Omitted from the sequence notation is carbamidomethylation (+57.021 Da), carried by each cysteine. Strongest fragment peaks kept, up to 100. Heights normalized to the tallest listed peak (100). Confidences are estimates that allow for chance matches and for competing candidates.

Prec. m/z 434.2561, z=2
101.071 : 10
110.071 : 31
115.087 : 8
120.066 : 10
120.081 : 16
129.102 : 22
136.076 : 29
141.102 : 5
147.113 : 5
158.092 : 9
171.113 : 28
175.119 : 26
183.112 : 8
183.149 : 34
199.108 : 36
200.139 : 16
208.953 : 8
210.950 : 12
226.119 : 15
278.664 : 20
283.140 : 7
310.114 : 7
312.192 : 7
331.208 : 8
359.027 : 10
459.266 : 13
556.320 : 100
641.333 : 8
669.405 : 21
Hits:
* TPLPQGVR | 0.99
Modifications: none | Formula: C38H66N12O11 | Precursor error: +0.3 ppm | Matched intensity: 57% | Protein: Galectin-7 (Lgals7, P97590) | Location: 8-15 | Organism: Rattus norvegicus | Measured neutral mass: 866.498 Da
Ions assigned: {"immonium Q": 101.071, "y1-NH3": 158.092, "a2": 171.113, "y1": 175.119, "b2": 199.108, "int. PQ": 226.119, "y5^2": 278.664, "int. PQG": 283.140, "b3": 312.192, "y3": 331.208, "y4": 459.266, "y5": 556.320, "y6": 669.405}

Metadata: The material is from Rattus norvegicus. The sample: method: nanoLC-MS/MS, data-dependent acquisition, label-free. For digestion, trypsin was used.